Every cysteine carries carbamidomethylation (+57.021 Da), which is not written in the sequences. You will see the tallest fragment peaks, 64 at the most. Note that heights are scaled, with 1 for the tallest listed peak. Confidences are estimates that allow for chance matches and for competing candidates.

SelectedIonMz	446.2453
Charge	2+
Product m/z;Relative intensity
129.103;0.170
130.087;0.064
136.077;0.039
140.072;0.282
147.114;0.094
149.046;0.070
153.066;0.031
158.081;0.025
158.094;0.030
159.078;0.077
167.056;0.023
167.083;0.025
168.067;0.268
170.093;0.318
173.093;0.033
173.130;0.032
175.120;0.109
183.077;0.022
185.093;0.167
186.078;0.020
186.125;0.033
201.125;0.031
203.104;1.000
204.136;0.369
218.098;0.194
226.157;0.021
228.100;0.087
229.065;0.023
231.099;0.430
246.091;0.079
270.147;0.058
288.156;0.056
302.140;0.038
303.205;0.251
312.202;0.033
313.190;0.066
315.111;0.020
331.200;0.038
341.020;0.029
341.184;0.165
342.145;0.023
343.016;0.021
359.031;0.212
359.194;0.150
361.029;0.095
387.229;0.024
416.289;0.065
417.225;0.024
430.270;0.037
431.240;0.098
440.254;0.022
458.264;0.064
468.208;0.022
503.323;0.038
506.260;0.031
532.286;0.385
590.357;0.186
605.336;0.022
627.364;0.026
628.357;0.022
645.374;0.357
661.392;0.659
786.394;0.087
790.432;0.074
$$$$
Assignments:
- y1, 147.114
- y2, 204.136
- y3, 303.205
- y4, 416.289
- y5, 503.323
- y6, 590.357
- y7, 661.392
- y7^2, 331.200
- y8, 790.432
- b2, 231.099
- b3, 302.140
- y1-18, 129.103
- y1-17, 130.087
- y2-18, 186.125
- a2, 203.104
- int. AS, 159.078
- int. SL-28, 173.130
- int. SL, 201.125
- int. SSL-18, 270.147
- int. SSL, 288.156
- int. ASSL, 359.194
- int. SSLV, 387.229
Peptide call: TEASSLVGK
Estimated confidence: 99%
Chemical formula: C37H66N10O15; Calculated monoisotopic mass: 890.4709 Da; Mass error: +5.8 ppm; Share of listed intensity explained: 51%; Bonds covered: 8 of 8; Order not fixed by the main ion series: none

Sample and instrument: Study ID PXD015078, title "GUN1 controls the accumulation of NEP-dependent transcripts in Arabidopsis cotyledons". The sample originates from Arabidopsis thaliana. The sample: strain: Col-0; genotype: wild type; material: seedlings (cotyledons); treatment: lincomycin; time: 6 days after sowing; extract: soluble protein fraction. Cleavage enzyme: trypsin. Mass spectrometer used: Q Exactive.